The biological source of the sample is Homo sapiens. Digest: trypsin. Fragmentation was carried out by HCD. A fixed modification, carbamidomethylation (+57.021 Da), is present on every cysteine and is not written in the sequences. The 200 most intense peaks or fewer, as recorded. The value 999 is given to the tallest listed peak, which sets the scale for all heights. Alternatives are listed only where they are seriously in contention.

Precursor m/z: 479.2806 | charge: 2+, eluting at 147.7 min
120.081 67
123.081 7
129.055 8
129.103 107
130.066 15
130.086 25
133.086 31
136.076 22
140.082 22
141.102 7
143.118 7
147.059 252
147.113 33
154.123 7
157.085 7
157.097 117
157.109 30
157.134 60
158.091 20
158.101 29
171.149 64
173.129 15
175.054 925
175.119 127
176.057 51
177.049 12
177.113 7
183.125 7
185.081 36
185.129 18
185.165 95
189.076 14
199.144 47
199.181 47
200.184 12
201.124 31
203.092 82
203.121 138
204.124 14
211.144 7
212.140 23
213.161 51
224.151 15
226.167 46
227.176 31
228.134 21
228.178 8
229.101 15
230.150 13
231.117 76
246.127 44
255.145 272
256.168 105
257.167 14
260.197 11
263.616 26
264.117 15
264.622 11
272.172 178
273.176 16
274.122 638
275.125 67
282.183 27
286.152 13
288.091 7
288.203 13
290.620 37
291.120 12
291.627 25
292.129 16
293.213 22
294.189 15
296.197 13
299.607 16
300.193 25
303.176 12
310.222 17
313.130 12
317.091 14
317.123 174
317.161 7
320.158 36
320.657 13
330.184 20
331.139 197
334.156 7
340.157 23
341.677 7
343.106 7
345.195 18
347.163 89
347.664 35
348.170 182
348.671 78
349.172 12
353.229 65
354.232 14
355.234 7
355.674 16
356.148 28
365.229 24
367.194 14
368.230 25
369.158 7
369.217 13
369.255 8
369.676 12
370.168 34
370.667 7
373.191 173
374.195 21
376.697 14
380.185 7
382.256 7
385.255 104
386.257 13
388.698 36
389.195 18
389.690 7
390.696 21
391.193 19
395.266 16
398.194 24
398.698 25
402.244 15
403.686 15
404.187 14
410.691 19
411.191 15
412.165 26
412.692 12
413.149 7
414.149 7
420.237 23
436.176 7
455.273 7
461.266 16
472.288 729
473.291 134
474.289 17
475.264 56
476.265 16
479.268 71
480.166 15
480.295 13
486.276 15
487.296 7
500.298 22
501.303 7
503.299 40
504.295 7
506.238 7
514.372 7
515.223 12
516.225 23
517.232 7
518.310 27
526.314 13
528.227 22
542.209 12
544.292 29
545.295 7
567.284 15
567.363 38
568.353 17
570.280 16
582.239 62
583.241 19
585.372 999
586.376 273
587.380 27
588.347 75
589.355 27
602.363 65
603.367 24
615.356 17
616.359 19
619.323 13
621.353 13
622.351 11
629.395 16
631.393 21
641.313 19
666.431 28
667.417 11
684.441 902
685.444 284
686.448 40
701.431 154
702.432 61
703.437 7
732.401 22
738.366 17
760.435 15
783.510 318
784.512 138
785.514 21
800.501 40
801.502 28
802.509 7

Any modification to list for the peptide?
Yes; carbamylation on the N-terminus.

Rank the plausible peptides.
[+43.0058]-MVVLSLPR [99%]

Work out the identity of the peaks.
y5 (585.372); b1 (175.054); y6 (684.441); y4 (472.288); b2 (274.122); y7 (783.510); y6 13C (685.444); y5 13C (586.376); y2-NH3 (255.145); a1 (147.059); y2 (272.172); b3 (373.191); y7 13C (784.512); y4 13C (473.291); y1 (175.119); y3 (385.255); int VL-CO (185.165); b2 13C (275.125); int VV-CO (171.149); b1 13C (176.057); int VL (213.161); int VV (199.144); a2 (246.127); y6 13C2 (686.448); y5-H2O (567.363); int LS (201.124); y1-H2O (157.109); y6-H2O (666.431); y5 13C2 (587.380); int VLS-H2O (282.183); y3-NH3 (368.230); int VLS (300.193); b3 13C (374.195); y4-NH3++ (228.134); y7 13C2 (785.514); y1-NH3 (158.091); a3 (345.195); y2 13C (273.176); int LS-CO (173.129); b4 (486.276); y3 13C (386.257); y6-NH3 (667.417); int LP (211.144)